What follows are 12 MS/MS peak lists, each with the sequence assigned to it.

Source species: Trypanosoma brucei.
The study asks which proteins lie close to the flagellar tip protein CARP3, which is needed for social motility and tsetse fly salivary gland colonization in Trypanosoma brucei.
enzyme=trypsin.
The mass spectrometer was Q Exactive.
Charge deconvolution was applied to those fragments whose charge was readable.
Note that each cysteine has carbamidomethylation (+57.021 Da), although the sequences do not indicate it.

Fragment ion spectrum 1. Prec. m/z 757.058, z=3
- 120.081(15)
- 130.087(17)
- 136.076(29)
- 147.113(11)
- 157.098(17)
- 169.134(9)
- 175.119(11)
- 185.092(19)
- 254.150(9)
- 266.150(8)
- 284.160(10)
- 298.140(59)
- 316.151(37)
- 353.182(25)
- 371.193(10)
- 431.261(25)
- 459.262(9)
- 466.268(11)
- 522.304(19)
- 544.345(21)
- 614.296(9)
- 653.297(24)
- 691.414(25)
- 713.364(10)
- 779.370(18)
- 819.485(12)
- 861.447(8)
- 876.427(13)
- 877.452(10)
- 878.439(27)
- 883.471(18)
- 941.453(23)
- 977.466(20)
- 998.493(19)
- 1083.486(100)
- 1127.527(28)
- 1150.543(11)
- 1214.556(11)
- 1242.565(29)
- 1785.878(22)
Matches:
#1 SPVSIPTFLLSGEPM(ox)QHEGVK (0.90)
Stretches of unproven order: S1-P2, P6-L10, G12-E13, P14-V20
Interpreted peaks: 1127.527 is y10, 353.182 is b4-H2O, 941.453 is y8, 1785.878 is y16, 185.092 is b2, 157.098 is a2, 130.087 is y1-NH3, 120.081 is Imm-F, 147.113 is y1, 466.268 is b5-H2O, 1150.543 is y11-CH4SO, 1214.556 is y11, 371.193 is b4, 284.160 is b3, 877.452 is y8-CH4SO, 459.262 is IPTF internal, 266.150 is b3-H2O

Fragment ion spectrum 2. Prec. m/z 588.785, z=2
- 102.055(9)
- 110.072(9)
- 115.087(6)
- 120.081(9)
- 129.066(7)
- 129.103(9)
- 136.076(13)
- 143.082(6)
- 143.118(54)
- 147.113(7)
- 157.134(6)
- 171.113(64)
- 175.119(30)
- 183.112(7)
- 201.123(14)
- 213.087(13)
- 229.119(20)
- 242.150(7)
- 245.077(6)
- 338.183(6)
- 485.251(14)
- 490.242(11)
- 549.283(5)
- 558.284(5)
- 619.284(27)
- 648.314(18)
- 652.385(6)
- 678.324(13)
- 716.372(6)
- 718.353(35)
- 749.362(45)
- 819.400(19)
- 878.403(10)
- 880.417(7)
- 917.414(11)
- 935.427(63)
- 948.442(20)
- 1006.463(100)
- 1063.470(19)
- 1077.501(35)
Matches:
#1 VAAGETYFYR (0.99)
Stretches of unproven order: none
Interpreted peaks: 1006.463 is y8, 171.113 is b2, 935.427 is y7, 143.118 is a2, 749.362 is y5, 1077.501 is y9, 175.119 is y1, 648.314 is y4, 485.251 is y3, 136.076 is Imm-Y, 917.414 is y7-H2O, 878.403 is y6, 120.081 is Imm-F, 102.055 is Imm-E, 242.150 is b3, 129.066 is AG internal, 338.183 is y2, 143.082 is AA internal, 115.087 is AA-CO internal

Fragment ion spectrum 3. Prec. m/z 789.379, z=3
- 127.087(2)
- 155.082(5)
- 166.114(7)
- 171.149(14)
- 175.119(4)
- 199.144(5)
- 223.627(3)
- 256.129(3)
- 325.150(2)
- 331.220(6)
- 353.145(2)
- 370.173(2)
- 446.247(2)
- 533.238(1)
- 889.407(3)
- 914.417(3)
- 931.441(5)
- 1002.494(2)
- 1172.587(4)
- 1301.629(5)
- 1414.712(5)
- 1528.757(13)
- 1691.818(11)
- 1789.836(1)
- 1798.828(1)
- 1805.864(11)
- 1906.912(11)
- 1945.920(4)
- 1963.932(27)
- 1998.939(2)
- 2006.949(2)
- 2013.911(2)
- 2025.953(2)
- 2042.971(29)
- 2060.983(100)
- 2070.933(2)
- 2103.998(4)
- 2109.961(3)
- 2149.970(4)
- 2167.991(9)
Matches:
#1 VVPGTNYNLEIQCGM(ox)IDDRR (0.90)
Stretches of unproven order: T5-N6, Y7-I16
Interpreted peaks: 171.149 is a2, 1805.864 is b16, 2167.991 is y18, 166.114 is y2^2, 331.220 is y2, 199.144 is b2, 175.119 is y1, 2103.998 is y18-CH4SO, 2149.970 is y18-H2O, 256.129 is PGT internal, 223.627 is y3^2, 446.247 is y3, 2013.911 is y16, 2006.949 is y17-CH4SO, 2070.933 is y17, 370.173 is PGTN internal, 533.238 is PGTNY internal, 1798.828 is y14

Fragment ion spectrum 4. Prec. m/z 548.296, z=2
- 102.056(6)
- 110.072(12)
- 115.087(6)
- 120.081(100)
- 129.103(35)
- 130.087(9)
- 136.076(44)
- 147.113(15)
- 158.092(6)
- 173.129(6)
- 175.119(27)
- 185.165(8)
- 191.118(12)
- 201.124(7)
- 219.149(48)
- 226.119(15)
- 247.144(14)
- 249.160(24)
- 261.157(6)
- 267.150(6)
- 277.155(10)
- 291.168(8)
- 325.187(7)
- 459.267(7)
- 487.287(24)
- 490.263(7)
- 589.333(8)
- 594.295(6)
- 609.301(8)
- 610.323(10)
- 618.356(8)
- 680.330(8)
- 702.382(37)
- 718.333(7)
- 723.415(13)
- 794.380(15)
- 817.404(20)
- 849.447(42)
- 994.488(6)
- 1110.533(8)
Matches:
#1 VFFGGTPVGSK (0.99)
Stretches of unproven order: V1-F2, G4-T6, P7-V8, G9-S10
Interpreted peaks: 120.081 is Imm-F, 219.149 is a2, 849.447 is y9, 702.382 is y8, 129.103 is y1-H2O, 487.287 is y5, 147.113 is y1, 247.144 is b2, 130.087 is y1-NH3, 291.168 is y3, 609.301 is b6

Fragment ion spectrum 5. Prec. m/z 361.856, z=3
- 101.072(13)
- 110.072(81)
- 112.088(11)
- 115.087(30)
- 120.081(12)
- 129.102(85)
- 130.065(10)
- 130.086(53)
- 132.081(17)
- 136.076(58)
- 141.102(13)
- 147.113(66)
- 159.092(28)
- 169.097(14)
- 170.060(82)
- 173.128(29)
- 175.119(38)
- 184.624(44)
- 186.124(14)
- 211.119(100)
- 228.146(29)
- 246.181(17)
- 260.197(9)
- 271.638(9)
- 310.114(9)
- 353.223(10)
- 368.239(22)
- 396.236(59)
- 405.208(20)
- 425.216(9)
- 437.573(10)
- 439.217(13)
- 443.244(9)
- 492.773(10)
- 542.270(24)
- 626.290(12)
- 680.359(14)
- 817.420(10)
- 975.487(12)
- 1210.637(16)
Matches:
#1 QSLNVHTER (0.90)
Stretches of unproven order: Q1-V5, T7-E8
Interpreted peaks: 110.072 is Imm-H, 175.119 is y1, 542.270 is y4, 405.208 is y3, 101.072 is a1, 112.088 is Imm-R-NH3, 271.638 is y4^2, 425.216 is b4-H2O

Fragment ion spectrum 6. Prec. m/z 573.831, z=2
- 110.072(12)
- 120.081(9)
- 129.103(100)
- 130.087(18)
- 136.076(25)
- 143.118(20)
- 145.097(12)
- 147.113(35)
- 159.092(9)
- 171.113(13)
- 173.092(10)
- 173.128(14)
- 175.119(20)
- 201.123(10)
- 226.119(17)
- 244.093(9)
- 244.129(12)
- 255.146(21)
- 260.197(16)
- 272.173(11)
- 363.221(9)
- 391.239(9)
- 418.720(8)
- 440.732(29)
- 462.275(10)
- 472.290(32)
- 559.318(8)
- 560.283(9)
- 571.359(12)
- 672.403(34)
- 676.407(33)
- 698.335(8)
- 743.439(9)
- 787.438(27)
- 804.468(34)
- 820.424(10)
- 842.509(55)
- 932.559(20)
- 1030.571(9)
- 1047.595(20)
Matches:
#1 VDKQTLAMLK (0.99)
Stretches of unproven order: T5-L6
Interpreted peaks: 129.103 is y1-H2O, 147.113 is y1, 804.468 is y7, 676.407 is y6, 787.438 is y7-NH3, 1047.595 is y9, 932.559 is y8, 130.087 is y1-NH3, 260.197 is y2, 462.275 is y4, 1030.571 is y9-NH3, 391.239 is y3

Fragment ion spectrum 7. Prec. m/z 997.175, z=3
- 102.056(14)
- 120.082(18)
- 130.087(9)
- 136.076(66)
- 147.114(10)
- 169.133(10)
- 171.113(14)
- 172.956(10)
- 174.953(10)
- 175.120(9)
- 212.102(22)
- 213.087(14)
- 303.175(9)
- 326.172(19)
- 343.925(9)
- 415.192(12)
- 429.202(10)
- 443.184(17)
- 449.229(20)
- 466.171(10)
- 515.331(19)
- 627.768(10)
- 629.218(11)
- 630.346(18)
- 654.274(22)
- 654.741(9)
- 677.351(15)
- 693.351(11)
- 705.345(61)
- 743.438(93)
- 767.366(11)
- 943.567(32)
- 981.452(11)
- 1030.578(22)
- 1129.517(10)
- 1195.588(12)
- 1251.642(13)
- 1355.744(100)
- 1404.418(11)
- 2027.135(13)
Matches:
#1 YLEEGIIPNPTEDYPDLSTVIDLVQR (0.90)
Stretches of unproven order: Y1-I6, I7-Y14, P15-L17, T19-V20, L23-V24
Interpreted peaks: 1355.744 is y12, 743.438 is y6, 136.076 is Imm-Y, 705.345 is b6, 943.567 is y8, 212.102 is PN internal, 1030.578 is y9, 654.274 is PNPTED internal, 515.331 is y4, 326.172 is PDL internal, 630.346 is y5, 677.351 is a6, 213.087 is PD internal, 171.113 is GI internal, 303.175 is y2, 175.120 is y1

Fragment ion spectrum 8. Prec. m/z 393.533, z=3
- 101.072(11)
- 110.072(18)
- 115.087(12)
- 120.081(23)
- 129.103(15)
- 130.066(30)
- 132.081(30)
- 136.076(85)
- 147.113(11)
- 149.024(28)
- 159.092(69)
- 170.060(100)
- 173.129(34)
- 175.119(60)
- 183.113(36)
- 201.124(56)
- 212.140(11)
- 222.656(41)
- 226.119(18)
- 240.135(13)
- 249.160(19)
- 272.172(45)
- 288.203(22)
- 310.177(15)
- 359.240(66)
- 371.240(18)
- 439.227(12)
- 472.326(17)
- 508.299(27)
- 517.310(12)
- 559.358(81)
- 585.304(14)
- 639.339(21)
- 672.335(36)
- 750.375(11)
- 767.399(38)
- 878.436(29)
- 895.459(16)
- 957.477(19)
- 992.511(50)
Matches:
#1 WPQQMHVPR (0.99)
Stretches of unproven order: none
Interpreted peaks: 159.092 is Imm-W, 175.119 is y1, 992.511 is y8, 272.172 is y2, 767.399 is y6, 878.436 is y7-NH3, 508.299 is y4, 639.339 is y5, 371.240 is y3, 110.072 is Imm-H, 895.459 is y7, 750.375 is y6-NH3, 101.072 is Imm-Q

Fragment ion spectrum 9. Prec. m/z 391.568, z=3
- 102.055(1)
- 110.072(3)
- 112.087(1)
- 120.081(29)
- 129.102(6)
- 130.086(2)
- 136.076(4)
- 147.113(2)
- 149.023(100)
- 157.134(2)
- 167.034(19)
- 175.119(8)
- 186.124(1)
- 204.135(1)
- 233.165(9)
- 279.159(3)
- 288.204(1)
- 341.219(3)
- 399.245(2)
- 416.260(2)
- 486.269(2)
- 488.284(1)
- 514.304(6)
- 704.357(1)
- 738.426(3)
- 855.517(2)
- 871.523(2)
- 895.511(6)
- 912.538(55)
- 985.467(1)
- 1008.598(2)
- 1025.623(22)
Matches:
#1 FLGGKRPIER (0.99)
Stretches of unproven order: G4-R6, P7-E9
Interpreted peaks: 912.538 is y8, 120.081 is Imm-F, 1025.623 is y9, 233.165 is a2, 175.119 is y1, 895.511 is y8-NH3, 514.304 is y4, 855.517 is y7, 1008.598 is y9-NH3, 486.269 is b5-NH3, 399.245 is GGKR internal, 186.124 is GK internal, 112.087 is Imm-R-NH3, 102.055 is Imm-E

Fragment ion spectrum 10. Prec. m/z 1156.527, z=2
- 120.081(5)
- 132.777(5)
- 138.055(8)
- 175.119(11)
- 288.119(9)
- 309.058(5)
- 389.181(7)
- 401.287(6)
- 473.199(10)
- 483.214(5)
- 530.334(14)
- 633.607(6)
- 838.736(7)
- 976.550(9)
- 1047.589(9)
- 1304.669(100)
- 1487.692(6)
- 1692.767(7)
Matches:
#1 NATGEFGSEDPCAFEAVELIR (0.90)
Stretches of unproven order: N1-E5, G7-D10, P11-C12, F14-V17
Interpreted peaks: 1304.669 is y11, 530.334 is y4, 175.119 is y1, 473.199 is b5, 288.119 is TGE internal, 1047.589 is y9, 976.550 is y8, 1692.767 is y15, 401.287 is y3, 120.081 is Imm-F

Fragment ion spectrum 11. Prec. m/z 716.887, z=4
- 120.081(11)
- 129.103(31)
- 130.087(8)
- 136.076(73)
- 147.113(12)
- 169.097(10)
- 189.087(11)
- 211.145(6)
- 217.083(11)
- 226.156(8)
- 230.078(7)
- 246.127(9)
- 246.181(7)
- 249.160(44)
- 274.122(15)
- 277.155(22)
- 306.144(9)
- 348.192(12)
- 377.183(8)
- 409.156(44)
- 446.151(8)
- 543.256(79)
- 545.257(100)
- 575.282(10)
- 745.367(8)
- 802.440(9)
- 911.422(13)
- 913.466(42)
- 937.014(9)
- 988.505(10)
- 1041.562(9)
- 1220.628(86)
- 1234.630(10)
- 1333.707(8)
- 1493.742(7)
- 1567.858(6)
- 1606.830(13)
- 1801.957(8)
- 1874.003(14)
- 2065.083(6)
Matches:
#1 KPADYPKPAVSSYLLFVADQREELK (0.90)
Stretches of unproven order: K1-P2, A3-Y5, P6-K7, P8-L15, F16-V17, A18-D19, Q20-L24
Interpreted peaks: 136.076 is Imm-Y, 129.103 is y1-H2O, 1606.830 is y13-NH3, 147.113 is y1, 120.081 is Imm-F, 575.282 is b5, 988.505 is y8, 1234.630 is y10, 802.440 is y6, 130.087 is y1-NH3, 226.156 is b2, 2065.083 is y18

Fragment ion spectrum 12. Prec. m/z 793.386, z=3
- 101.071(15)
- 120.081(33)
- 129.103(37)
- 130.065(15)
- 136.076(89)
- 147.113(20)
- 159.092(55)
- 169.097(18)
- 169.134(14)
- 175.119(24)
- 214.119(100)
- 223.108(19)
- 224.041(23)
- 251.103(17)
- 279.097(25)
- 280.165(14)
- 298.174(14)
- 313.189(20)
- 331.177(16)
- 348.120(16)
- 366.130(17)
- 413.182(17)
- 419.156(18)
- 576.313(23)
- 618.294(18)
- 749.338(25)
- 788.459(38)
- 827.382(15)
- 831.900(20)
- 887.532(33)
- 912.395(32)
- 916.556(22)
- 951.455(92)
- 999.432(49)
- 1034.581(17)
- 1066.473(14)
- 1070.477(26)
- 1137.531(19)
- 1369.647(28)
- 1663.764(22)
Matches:
#1 VNVFGQAPEWIADPYDGKTDR (0.90)
Stretches of unproven order: V1-N2, F4-A7, P8-I11, P14-D16, G17-D20
Interpreted peaks: 214.119 is b2, 951.455 is y8, 136.076 is Imm-Y, 159.092 is Imm-W, 120.081 is Imm-F, 279.097 is YD internal, 175.119 is y1, 576.313 is y5, 831.900 is y14^2, 313.189 is b3, 1137.531 is y10, 169.097 is AP internal, 251.103 is YD-CO internal, 413.182 is PEW internal, 101.071 is Imm-Q, 1066.473 is y9